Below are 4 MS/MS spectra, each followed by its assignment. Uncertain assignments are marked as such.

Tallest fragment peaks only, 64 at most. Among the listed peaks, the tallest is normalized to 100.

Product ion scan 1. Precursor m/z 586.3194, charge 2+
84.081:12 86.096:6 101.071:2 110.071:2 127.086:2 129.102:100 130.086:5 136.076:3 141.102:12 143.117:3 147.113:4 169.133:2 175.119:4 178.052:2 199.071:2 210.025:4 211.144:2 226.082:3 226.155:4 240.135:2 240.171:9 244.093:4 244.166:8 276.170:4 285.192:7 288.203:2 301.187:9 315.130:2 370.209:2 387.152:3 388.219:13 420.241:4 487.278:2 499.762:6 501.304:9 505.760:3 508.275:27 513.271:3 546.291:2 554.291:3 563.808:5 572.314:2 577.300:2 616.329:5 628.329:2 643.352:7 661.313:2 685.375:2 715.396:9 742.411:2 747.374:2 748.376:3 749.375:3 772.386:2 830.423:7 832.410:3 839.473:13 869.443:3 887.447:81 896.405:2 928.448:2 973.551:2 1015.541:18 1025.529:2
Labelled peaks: 147.113 (y1 +K), 244.166 (y2 +P), 301.187 (y3 +G), 388.219 (y4 +S), 501.304 (y5 +I), 616.329 (y6 +D), 715.396 (y7 +V), 830.423 (y8 +D), 887.447 (y9 +G), 1015.541 (y10 +K), 508.275 (y10²⁺), 285.192 (b2 +[Carbamidomethyl]-VK), 1025.529 (b10), 513.271 (b10²⁺), 130.086 (y1-NH3), 226.155 (y2-H2O), 370.209 (y4-H2O), 869.443 (y9-H2O), 499.762 (y10-NH3²⁺), 129.102 (a1), 387.152 (int. GDVD), 84.081 (imm. K-NH3), 86.096 (imm. L/I)
Ranking:
- [Carbamidomethyl]-VKGDVDISGPK [strong, 85%]
- another sequence or form [very weak, 15%]

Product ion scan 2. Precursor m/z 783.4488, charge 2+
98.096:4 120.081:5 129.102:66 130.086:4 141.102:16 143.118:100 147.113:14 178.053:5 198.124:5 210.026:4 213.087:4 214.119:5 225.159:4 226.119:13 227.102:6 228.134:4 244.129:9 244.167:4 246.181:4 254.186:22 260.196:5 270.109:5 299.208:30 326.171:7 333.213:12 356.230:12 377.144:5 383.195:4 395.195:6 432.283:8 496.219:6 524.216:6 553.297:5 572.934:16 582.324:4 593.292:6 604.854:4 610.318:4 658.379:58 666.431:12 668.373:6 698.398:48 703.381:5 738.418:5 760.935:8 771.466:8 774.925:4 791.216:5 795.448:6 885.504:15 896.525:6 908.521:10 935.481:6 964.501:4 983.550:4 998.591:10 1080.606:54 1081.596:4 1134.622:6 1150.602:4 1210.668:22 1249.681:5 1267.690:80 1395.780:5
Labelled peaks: 147.113 (y1 +K), 246.181 (y2 +V), 333.213 (y3 +S), 432.283 (y4 +V), 658.379 (y6 +PE), 771.466 (y7 +L), 885.504 (y8 +N), 998.591 (y9 +I), 1210.668 (y11 +PD), 1267.690 (y12 +G), 1395.780 (y13 +K), 698.398 (y13²⁺), 299.208 (b2 +[Carbamidomethyl]-LK), 356.230 (b3 +G), 908.521 (b8), 1134.622 (b10 +PE), 129.102 (y1-H2O), 130.086 (y1-NH3), 1249.681 (y12-H2O), 143.118 (a1), 213.087 (int. PD), 227.102 (int. PE), 228.134 (int. IN), 270.109 (int. GPD), 326.171 (int. PDI), 383.195 (int. GPDI), 553.297 (int. PDINL)
Ranking:
- [Carbamidomethyl]-LKGPDINLPEVSVK [strong, 85%]
- another sequence or form [very weak, 15%]

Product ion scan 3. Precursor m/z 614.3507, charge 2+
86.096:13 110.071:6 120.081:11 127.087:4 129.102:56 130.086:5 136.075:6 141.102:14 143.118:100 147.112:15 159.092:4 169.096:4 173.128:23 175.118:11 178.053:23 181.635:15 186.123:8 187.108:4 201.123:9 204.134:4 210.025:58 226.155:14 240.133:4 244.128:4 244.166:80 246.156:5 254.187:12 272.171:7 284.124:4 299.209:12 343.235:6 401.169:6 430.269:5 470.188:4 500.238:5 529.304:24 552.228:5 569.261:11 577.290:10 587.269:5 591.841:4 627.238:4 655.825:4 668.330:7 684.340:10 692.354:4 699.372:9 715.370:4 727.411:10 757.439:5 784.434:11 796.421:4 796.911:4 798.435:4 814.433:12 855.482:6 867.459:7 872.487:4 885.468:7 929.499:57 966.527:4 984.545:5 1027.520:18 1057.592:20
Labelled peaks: 147.112 (y1 +K), 244.166 (y2 +P), 343.235 (y3 +V), 430.269 (y4 +S), 757.439 (y7 +IDV), 872.487 (y8 +D), 929.499 (y9 +G), 1057.592 (y10 +K), 529.304 (y10²⁺), 299.209 (b2 +[Carbamidomethyl]-IK), 699.372 (b6), 798.435 (b7 +V), 885.468 (b8 +S), 984.545 (b9 +V), 129.102 (y1-H2O), 130.086 (y1-NH3), 226.155 (y2-H2O), 867.459 (b8-H2O), 966.527 (b9-H2O), 143.118 (a1), 169.096 (int. VS-H2O), 186.123 (int. KG), 187.108 (int. VS), 401.169 (int. GDID), 86.096 (imm. L/I)
Ranking:
- [Carbamidomethyl]-IKGDIDVSVPK [moderate, 80%]
- another sequence or form [very weak, 20%]

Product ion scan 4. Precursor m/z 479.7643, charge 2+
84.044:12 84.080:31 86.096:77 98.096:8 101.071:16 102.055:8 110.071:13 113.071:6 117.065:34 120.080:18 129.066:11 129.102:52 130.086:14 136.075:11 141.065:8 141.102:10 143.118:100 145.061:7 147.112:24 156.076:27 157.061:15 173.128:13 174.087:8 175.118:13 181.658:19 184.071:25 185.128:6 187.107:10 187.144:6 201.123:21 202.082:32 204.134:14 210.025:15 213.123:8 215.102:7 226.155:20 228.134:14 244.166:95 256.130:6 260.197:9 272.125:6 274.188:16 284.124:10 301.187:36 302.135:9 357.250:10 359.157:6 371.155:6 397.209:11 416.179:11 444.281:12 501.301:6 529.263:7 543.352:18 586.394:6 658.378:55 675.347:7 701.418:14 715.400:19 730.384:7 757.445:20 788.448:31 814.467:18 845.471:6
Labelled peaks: 147.112 (y1 +K), 244.166 (y2 +P), 357.250 (y3 +L), 444.281 (y4 +S), 543.352 (y5 +V), 658.378 (y6 +D), 757.445 (y7 +V), 814.467 (y8 +G), 145.061 (b1 +[Carbamidomethyl]-S), 202.082 (b2 +G), 416.179 (b4 +VD), 129.102 (y1-H2O), 130.086 (y1-NH3), 226.155 (y2-H2O), 184.071 (b2-H2O), 117.065 (a1), 174.087 (a2), 272.125 (int. GVD), 284.124 (int. DVS-H2O), 302.135 (int. DVS), 84.080 (imm. K-NH3), 86.096 (imm. L/I)
Ranking:
- [Carbamidomethyl]-SGVDVSLPK [strong, 85%]
- another sequence or form [very weak, 15%]

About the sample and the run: In terms of species, the sample is from Mus musculus. Sample details: material: keratinocytes; genotype: Cre-inducible TurboID-MAP3K1 transgenic. The proteins underwent trypsin digestion. Spectra were recorded on Orbitrap Eclipse using HCD fragmentation.